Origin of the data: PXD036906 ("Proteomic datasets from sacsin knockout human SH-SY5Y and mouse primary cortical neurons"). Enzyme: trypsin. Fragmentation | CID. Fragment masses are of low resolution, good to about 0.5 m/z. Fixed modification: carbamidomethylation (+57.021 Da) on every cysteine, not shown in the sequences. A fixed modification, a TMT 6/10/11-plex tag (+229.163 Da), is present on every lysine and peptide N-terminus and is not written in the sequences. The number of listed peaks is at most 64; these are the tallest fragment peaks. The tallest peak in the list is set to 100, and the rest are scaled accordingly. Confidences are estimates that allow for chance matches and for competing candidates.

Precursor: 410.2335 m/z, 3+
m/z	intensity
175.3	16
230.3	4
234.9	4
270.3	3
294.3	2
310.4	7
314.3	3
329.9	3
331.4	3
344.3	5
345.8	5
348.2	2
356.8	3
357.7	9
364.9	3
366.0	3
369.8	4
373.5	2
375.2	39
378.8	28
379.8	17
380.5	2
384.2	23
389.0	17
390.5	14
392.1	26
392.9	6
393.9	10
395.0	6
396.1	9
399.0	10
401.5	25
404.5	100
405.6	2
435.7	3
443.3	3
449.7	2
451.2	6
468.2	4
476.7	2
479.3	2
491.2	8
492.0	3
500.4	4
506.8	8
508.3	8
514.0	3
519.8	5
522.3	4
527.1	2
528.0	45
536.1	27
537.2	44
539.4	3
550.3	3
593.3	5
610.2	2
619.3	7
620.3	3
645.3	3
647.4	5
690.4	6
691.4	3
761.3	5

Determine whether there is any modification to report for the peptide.
Modifications to report: none.

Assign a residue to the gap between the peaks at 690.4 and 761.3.
It works out to 70.9, which fits alanine (A) (residue mass 71.0).

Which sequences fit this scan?
1) NFQAAHRR (99%)

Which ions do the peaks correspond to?
y1 = 175.3, b1 = 344.3, parent-H2O³⁺ = 404.5, y3 = 468.2, b2 = 491.2, b7²⁺ = 528.0, y4 = 539.4, b3 = 619.3, b3 M+1 = 620.3, b4 = 690.4, b4 M+1 = 691.4, b5 = 761.3

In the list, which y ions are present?
y1, y3 and y4.

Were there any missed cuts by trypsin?
Count: 1. Location: after R7.